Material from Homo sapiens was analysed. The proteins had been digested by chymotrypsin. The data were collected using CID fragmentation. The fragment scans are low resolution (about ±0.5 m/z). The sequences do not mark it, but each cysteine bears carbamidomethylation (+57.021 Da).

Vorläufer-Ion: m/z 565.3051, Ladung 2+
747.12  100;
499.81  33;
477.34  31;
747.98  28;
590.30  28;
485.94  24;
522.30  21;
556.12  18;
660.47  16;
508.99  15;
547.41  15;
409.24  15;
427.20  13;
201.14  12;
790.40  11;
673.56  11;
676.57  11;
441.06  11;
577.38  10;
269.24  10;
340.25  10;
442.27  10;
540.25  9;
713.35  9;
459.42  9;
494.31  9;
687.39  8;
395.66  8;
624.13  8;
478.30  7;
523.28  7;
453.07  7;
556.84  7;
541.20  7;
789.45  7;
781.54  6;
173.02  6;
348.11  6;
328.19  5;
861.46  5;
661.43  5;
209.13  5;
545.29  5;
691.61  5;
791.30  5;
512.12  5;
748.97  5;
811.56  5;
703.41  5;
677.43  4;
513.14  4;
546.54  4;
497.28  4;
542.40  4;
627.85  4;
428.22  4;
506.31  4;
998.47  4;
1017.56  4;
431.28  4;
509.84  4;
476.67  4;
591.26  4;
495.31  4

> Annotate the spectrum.
499.81 -> b(9)^2+ | 477.34 -> y(4) | 590.30 -> y(5) | 522.30 -> b(5)-18 | 556.12 -> prec-18^2+ | 409.24 -> b(4)-18 | 427.20 -> b(4) | 790.40 -> y(7) or b(7) | 269.24 -> y(2) | 340.25 -> y(3) or b(3) | 540.25 -> b(5) | 395.66 -> y(7)^2+ or b(7)^2+ | 478.30 -> y(4) isotope | 861.46 -> b(8) | 703.41 -> y(6) | 428.22 -> b(4) isotope | 998.47 -> b(9) | 591.26 -> y(5) isotope

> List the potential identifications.
[Gln->pyro-Glu]-QLDSLLHAHL (confident)

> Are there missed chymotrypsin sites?
3 found, after L2, L5 and L6.

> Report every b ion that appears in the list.
b4, b5, b8 and b9.

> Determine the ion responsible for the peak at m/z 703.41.
m/z 703.41 is due to y(6), that is, the last 6 residues (LLHAHL), charge 1+.